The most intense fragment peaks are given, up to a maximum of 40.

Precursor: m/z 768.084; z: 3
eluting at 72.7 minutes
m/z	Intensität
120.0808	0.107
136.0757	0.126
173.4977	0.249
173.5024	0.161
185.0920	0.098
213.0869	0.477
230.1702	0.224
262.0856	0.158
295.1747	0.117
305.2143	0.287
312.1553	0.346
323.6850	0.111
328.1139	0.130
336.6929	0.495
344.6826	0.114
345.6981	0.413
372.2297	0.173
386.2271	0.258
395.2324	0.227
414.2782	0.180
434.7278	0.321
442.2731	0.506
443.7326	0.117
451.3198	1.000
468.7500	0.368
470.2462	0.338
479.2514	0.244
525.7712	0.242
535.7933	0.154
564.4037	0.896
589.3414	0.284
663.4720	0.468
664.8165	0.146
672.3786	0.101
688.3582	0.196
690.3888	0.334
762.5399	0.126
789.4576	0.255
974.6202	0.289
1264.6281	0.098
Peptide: [+304.2071]-HFTVM[+15.9949]NYDPDVVLK[+304.2071] [99%]
PTMs: a TMTpro tag on the N-terminus, oxidation on M5 and a TMTpro tag on K14
Chemical formula: C93[13C]14H166N20[15N]4O29S
Theoretical neutral mass: 2301.2324 Da
Share of listed intensity explained: 78%
Cleavages seen: 11 of 13
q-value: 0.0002
Protein match: Tubulin tyrosine ligase like 12 (Ttll12, D4A1Q9)
Location: 555-568
Measured neutral mass: 2301.230 Da
Order not shown by the fragments: Y7-D8, P9-D10
What each peak is: 451.3198: y1, 564.4037: y2, 442.2731: b1, 336.6929: b3-H2O(2+), 213.0869: int DP, 663.4720: y3, 345.6981: b3(2+), 468.7500: b5(2+), 312.1553: int PDV, 690.3888: b3, 974.6202: y6, 305.2143: tag ion, 589.3414: b2, 386.2271: b4-H2O(2+), 789.4576: b4, 525.7712: b6(2+), 395.2324: b4(2+), 414.2782: a1, 262.0856: int M[+15.9949]N, 664.8165: b8(2+), 328.1139: int DPD, 762.5399: y4, 136.0757: imm Y, 295.1747: b2(2+), 120.0808: imm F, 672.3786: b3-H2O, 185.0920: int DP-CO, 1264.6281: b8-CH4SO

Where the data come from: The sample comes from Rattus norvegicus. Sample conditions: material: whole brain. The protease here was trypsin. The fragmentation method was HCD, and the measurements were made on Orbitrap Fusion.